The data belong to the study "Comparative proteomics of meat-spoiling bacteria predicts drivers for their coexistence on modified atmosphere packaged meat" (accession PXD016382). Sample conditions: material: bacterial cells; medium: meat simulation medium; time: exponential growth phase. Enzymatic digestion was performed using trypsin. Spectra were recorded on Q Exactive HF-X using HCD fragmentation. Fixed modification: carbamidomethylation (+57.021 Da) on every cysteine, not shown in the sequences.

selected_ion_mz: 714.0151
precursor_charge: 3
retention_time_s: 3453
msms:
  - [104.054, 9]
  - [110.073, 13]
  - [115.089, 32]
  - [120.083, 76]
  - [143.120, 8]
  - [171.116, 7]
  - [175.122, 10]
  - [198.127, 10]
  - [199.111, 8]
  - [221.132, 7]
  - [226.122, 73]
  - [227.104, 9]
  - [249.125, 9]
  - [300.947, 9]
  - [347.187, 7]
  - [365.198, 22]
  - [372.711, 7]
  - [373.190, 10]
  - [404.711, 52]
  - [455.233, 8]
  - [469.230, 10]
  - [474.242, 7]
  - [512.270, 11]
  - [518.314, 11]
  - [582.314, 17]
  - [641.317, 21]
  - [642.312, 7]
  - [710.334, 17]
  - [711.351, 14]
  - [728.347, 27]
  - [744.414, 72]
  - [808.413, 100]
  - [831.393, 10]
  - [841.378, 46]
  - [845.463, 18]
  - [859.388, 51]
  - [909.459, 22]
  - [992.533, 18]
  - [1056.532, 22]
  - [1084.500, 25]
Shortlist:
  NLHFESMPQFTPELFM[Oxidation]R | 99%
Formula: C97H142N24O27S2; Precursor error: +14.8 ppm; Explained intensity: 94%; Bond coverage: 12 of 16; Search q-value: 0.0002; Protein: Peptide chain release factor 3 (prfC, A0A1D2K1X5); Organism: Brochothrix thermosphacta; Neutral mass: 2139.023 Da; Order not fixed by the main ion series: N1-H3, P8-Q9, F15-M16
What each peak is:
175.122 y1
469.230 y3
582.314 y4
711.351 y5
808.413 y6
404.711 y6^2
909.459 y7
455.233 y7^2
1056.532 y8
365.198 b3
512.270 b4
641.317 b5
728.347 b6
859.388 b7
1084.500 b9
518.314 y4-CH4SO
744.414 y6-CH4SO
372.711 y6-CH4SO^2
845.463 y7-CH4SO
992.533 y8-CH4SO
347.187 b3-H2O
710.334 b6-H2O
841.378 b7-H2O
831.393 a7
171.116 int. TP-CO
198.127 int. PQ-CO
199.111 int. TP
221.132 int. FT-CO
226.122 int. PQ
227.104 int. PE
249.125 int. FT
373.190 int. PQF
474.242 int. PQFT
104.054 immonium M
110.073 immonium H
120.083 immonium F